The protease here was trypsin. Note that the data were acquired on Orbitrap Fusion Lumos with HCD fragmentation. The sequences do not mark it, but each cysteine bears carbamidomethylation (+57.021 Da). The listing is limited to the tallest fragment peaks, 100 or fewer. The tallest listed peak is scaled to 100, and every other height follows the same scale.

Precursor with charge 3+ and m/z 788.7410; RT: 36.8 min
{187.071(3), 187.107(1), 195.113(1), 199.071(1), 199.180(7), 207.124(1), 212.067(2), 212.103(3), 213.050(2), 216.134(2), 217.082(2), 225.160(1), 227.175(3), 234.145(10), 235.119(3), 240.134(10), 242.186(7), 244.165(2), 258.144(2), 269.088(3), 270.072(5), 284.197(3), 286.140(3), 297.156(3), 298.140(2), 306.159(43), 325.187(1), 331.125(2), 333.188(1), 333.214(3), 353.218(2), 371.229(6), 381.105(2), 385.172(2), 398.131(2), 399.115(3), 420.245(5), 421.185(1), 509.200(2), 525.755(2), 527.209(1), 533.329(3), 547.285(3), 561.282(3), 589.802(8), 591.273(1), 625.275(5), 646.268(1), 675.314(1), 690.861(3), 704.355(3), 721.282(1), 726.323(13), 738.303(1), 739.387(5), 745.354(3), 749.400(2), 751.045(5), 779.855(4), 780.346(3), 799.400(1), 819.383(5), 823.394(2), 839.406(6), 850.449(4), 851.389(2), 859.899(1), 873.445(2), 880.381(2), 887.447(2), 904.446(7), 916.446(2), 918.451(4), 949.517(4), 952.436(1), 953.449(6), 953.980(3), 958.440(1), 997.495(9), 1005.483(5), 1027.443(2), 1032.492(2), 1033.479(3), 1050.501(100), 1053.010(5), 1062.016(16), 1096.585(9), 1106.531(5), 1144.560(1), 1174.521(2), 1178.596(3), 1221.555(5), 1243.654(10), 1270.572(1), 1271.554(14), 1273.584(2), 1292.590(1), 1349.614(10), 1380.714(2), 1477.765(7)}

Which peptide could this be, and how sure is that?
{"LKESVSENPHFFVTSELSVSK": "confident, 99%"}

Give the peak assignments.
234.145: y2+; 333.214: y3+; 420.245: y4+; 533.329: y5+; 749.400: y7+; 850.449: y8+; 949.517: y9+; 1096.585: y10+; 1243.654: y11+; 1380.714: y12+; 690.861: y12++; 1477.765: y13+; 739.387: y13++; 904.446: y16++; 953.980: y17++; 997.495: y18++; 1062.016: y19++; 751.045: y20+++; 242.186: b2+; 371.229: b3+; 887.447: b8+; 561.282: b10++; 916.446: b16++; 216.134: y2-H2O+; 1053.010: y19-H2O++; 225.160: b2-NH3+; 353.218: b3-H2O+; 799.400: b14-H2O++; 331.125: internal-SEN